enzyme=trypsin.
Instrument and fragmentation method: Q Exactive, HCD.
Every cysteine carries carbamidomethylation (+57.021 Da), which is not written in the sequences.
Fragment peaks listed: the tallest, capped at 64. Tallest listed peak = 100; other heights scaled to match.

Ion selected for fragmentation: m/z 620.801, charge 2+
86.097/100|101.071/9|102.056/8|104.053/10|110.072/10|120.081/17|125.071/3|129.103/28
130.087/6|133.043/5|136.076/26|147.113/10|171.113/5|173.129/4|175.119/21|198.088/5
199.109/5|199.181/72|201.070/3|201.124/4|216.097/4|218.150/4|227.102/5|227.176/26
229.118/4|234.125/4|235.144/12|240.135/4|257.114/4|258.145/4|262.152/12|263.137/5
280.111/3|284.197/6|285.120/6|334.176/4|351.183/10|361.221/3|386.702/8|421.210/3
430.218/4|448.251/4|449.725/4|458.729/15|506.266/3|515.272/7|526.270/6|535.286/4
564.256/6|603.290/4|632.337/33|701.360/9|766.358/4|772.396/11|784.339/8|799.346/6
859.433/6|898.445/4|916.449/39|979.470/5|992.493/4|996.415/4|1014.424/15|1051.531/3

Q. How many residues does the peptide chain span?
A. 12 residues.

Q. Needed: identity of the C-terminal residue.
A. It is arginine (R).

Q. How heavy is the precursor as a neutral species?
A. The neutral mass is 1239.587 Da, from (m/z − 1.00728) × 2.

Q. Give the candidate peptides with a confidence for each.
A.
1. LLGSAS(+79.97)PSSSVR 0.99

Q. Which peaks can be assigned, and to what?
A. 86.097 immonium L/I, 171.113 int. LG, 175.119 y1, 198.088 int. GSA-H2O, 199.181 a2, 216.097 int. GSA, 227.176 b2, 240.135 int. LGS-H2O, 258.145 int. LGS, 284.197 b3, 351.183 y7-H3PO4^2, 361.221 y3, 386.702 y8-H3PO4^2, 430.218 y9-H3PO4^2, 448.251 y4, 458.729 y10-H3PO4^2, 515.272 y11-H3PO4^2, 535.286 y5, 564.256 y11^2, 632.337 y6, 701.360 y7-H3PO4, 772.396 y8-H3PO4, 799.346 y7, 859.433 y9-H3PO4, 916.449 y10-H3PO4, 996.415 y10-H2O, 1014.424 y10

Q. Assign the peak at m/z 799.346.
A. Identity of m/z 799.346: y7 - the last 7 residues (SPSSSVR), charge 1+.

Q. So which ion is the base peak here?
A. m/z 86.097 is assigned as immonium L/I, that is, the immonium ion of leucine or isoleucine.

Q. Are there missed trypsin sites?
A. There are none.

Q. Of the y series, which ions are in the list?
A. y1, y3, y4, y5, y6, y7, y10 and y11.